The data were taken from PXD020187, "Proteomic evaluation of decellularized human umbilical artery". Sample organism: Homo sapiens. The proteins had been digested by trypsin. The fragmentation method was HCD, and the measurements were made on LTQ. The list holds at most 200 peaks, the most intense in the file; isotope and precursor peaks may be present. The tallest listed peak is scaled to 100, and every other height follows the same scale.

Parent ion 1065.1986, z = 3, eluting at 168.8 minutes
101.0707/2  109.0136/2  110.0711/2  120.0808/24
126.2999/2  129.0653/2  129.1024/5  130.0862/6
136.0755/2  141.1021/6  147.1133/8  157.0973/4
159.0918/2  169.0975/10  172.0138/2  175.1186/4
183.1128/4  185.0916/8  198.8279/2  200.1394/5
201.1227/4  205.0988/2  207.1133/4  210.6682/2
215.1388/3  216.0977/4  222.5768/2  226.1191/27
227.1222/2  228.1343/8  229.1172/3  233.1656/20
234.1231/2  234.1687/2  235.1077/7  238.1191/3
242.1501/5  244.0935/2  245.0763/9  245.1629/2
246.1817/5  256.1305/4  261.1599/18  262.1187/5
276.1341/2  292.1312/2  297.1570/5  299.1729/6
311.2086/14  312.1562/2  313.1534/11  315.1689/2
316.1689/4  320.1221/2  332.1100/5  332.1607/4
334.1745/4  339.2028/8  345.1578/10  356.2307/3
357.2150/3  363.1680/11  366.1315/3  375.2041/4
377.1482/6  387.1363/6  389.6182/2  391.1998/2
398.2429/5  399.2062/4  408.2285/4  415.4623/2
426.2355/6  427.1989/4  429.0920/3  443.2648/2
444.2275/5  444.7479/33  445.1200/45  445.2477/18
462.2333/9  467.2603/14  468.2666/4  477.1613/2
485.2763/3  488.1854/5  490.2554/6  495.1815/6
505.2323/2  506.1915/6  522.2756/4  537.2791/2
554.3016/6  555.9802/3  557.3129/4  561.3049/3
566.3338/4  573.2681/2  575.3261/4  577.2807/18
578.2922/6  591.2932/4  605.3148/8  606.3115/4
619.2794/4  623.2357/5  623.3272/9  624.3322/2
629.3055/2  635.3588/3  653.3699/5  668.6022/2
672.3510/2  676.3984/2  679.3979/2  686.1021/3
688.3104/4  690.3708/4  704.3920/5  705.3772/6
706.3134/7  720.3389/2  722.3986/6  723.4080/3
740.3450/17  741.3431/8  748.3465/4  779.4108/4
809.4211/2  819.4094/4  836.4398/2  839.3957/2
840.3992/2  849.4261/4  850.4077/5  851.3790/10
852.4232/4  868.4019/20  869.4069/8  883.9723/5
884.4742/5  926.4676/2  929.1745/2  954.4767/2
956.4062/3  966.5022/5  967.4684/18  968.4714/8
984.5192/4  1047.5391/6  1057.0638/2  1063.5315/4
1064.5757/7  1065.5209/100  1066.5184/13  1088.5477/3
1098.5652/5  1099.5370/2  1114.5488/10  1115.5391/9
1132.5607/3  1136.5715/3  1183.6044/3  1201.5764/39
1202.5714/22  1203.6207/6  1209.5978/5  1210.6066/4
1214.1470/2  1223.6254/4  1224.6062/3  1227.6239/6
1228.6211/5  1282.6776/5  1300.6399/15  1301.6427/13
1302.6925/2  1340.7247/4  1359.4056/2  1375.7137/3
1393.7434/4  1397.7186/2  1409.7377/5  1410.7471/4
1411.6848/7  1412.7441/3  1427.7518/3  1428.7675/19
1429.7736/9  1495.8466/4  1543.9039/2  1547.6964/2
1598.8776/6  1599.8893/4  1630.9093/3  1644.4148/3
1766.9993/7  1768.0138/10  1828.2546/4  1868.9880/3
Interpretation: FIFNTVGGFDEISPAGIQVSFVQYSDEVK, 99%
Calculated mass: 3192.5655 Da
Precursor error: +2.6 ppm
Bonds covered: 17 of 28
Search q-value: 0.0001
Organism: Homo sapiens
Measured neutral mass: 3192.574 Da
Residues the ladder does not order: F1-I2, F9-Q18, D26-E27
Fragment annotation: Q immonium = 101.0707, F immonium = 120.0808, y1-H2O = 129.1024, y1-NH3 = 130.0862, Y immonium = 136.0755, y1 = 147.1133, int(PAG) = 226.1191, int(PAG) 13C = 227.1222, a2 = 233.1656, a2 13C = 234.1687, int(SPA-H2O) = 238.1191, int(AGI) = 242.1501, y2 = 246.1817, int(SPA) = 256.1305, b2 = 261.1599, int(GGF) = 262.1187, int(NTV-H2O) = 297.1570, int(GIQ) = 299.1729, int(SPAG) = 313.1534, int(NTV) = 315.1689, int(VSF-H2O) = 316.1689, int(GFD) = 320.1221, int(SDE) = 332.1100, int(VSF) = 334.1745, int(PAGI) = 339.2028, int(FNT-H2O) = 345.1578, y3-H2O = 357.2150, int(FNT) = 363.1680, int(YSD) = 366.1315, int(IFN) = 375.2041, int(GGFD) = 377.1482, int(VQY) = 391.1998, int(GIQV) = 398.2429, b3 = 408.2285, int(FNTV) = 462.2333, int(PAGIQ) = 467.2603, int(PAGIQ) 13C = 468.2666, y4 = 490.2554, int(FDEI) = 505.2323, b4 = 522.2756, int(PAGIQV) = 566.3338, y5 = 577.2807, b5-H2O = 605.3148, b5 = 623.3272, b5 13C = 624.3322, b6-H2O = 704.3920, b6 = 722.3986, b6 13C = 723.4080, y6 = 740.3450, y6 13C = 741.3431, b7 = 779.4108, b8-NH3 = 819.4094, b8 = 836.4398, y7-H2O = 850.4077, y7-NH3 = 851.3790, y7 = 868.4019, y7 13C = 869.4069, y8 = 967.4684, y8 13C = 968.4714, y9 = 1114.5488, y10 = 1201.5764, y10 13C = 1202.5714, y11 = 1300.6399, y11 13C = 1301.6427, y12-NH3 = 1411.6848